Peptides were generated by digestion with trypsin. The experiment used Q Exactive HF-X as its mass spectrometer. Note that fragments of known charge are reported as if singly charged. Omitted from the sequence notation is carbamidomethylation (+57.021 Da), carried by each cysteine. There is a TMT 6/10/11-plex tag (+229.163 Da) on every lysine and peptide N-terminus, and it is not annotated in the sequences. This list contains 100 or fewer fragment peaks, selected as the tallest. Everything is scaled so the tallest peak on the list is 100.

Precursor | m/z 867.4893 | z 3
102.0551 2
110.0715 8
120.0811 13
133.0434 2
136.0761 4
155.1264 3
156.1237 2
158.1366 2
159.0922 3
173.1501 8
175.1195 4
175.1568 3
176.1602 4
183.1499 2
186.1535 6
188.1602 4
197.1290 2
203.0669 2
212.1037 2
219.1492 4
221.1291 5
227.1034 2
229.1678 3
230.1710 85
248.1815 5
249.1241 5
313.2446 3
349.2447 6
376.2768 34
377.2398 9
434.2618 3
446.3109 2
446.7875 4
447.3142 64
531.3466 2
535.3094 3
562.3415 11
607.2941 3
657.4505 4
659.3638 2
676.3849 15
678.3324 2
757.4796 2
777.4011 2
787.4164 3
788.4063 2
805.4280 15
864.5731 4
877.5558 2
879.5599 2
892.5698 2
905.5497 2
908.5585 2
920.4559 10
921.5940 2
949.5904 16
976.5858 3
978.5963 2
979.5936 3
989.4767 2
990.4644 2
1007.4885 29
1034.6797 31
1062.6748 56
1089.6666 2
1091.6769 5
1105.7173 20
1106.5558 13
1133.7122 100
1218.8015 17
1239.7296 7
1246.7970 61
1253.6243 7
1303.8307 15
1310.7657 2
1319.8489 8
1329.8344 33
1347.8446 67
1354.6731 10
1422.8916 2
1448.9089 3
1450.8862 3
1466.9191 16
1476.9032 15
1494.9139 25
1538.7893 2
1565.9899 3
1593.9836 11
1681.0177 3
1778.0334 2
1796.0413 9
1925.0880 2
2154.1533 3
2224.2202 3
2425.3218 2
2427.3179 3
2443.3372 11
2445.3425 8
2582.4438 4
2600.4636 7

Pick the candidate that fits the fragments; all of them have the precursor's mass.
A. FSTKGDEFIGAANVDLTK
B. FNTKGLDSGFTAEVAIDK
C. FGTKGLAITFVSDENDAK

C, that is, FGTKGLAITFVSDENDAK. Matched b and y fragment ions: 4 for A, 4 for B and 28 for C.

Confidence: firm
Identified fragments: y_1 at 376.2768, y_2 at 447.3142, y_3 at 562.3415, y_4 at 676.3849, y_5 at 805.4280, y_6 at 920.4559, y_7 at 1007.4885, y_8 at 1106.5558, y_9 at 1253.6243, y_10 at 1354.6731, y_12 at 1538.7893, y_17 at 2224.2202, b_1 at 377.2398, b_2 at 434.2618, b_3 at 535.3094, b_4 at 892.5698, b_4++ at 446.7875, b_5 at 949.5904, b_6 at 1062.6748, b_7 at 1133.7122, b_8 at 1246.7970, b_9 at 1347.8446, b_10 at 1494.9139, b_11 at 1593.9836, b_12 at 1681.0177, b_13 at 1796.0413, b_14 at 1925.0880, b_16 at 2154.1533, y_4-NH3 at 659.3638, y_5-H2O at 787.4164, y_5-NH3 at 788.4063, y_7-H2O at 989.4767, y_7-NH3 at 990.4644, b_9-H2O at 1329.8344, b_10-H2O at 1476.9032, b_13-H2O at 1778.0334, a_1 at 349.2447, a_4 at 864.5731, a_5 at 921.5940, a_6 at 1034.6797, a_7 at 1105.7173, a_8 at 1218.8015, a_9 at 1319.8489, a_10 at 1466.9191, a_11 at 1565.9899, prec at 2600.4636, internal SD at 203.0669, internal TF-CO at 221.1291, internal TF at 249.1241, imm E at 102.0551, imm F at 120.0811, whole tag at 230.1710